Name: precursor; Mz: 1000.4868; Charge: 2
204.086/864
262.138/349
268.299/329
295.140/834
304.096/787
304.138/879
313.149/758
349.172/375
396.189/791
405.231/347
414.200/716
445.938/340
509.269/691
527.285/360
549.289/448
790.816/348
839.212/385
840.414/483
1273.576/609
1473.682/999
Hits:
1. PSQTLSLTC(+57.02)TASGFSLSDK: 90%
Modifications: carbamidomethylation on C9
Elemental formula: C84H138N22O32S
Explained intensity: 63%
Backbone bonds with an ion: 8 of 18
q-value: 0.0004
Neutral mass: 1998.959 Da
Residues the ladder does not order: P1-Q3, S6-L7, T8-A11, S12-F14, S15-L16, D18-K19
Peak identities:
m/z 262.138: y2
m/z 295.140: b3-H2O
m/z 313.149: b3
m/z 349.172: y3
m/z 396.189: b4-H2O
m/z 414.200: b4
m/z 509.269: b5-H2O
m/z 527.285: b5
m/z 549.289: y5
m/z 840.414: y8
m/z 1273.576: y12
m/z 1473.682: y14

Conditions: Source species: Bos taurus. The sample: material: anterior pituitary; time: 21 weeks of age. Proteins were cut into peptides with trypsin. Instrument = Q Exactive HF; fragmentation = HCD.